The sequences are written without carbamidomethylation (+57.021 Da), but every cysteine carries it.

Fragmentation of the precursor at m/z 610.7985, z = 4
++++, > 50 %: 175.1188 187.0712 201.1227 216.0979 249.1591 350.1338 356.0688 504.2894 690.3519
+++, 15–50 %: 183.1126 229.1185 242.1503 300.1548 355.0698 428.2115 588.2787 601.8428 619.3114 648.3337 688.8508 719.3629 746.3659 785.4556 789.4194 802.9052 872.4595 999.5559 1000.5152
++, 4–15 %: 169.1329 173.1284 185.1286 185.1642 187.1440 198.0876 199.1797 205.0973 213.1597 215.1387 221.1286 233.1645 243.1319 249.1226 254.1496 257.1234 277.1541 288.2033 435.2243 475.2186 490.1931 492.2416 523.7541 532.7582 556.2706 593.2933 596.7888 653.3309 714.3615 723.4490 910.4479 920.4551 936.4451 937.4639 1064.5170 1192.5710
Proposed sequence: GEYLSASQLDALQQM[Oxidation]VADSNKR
Reliability: very strong, 99%
Also possible: none
Intensity explained: 74%; Backbone bonds with an ion: 15 of 21; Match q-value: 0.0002; Measured neutral mass: 2439.165 Da; Residues the ladder does not order: G1-E2, L4-A6, S7-Q8, S19-K21
Peaks accounted for:
173.1284,int(LS-CO)
175.1188,y1
183.1126,int(LS-H2O)
185.1286,int(AL)
187.0712,b2
198.0876,int(SQ-H2O)
201.1227,int(LS)
216.0979,int(SQ)
229.1185,int(LD)
242.1503,int(QL)
249.1591,int(YL-CO)
257.1234,int(QQ)
277.1541,int(YL)
300.1548,int(LDA)
350.1338,b3
428.2115,int(QLDA)
435.2243,int(YLSA)
504.2894,y4
523.7541,y9-H2O++
532.7582,y9++
588.2787,y10-NH3++
596.7888,y10++
619.3114,y5
653.3309,y11++
688.8508,y12++
690.3519,y6
714.3615,y13-CH4SO++
746.3659,y13++
789.4194,y7
802.9052,y14++
872.4595,y8-CH4SO
910.4479,y16++
936.4451,y8
937.4639,y17-NH3++
1000.5152,y9-CH4SO
1064.5170,y9
1192.5710,y10

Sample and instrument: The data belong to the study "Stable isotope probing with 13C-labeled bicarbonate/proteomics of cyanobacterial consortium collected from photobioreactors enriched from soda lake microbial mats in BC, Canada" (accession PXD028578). organism=Phormidium sp. OSCR. Sample conditions: material: cell pellet; treatment: 13C-bicarbonate (2% 13C); setting: stirred photobioreactor, 16:8 h light:dark. The peptides result from digestion with trypsin. Note that the data were acquired on Q Exactive with HCD fragmentation.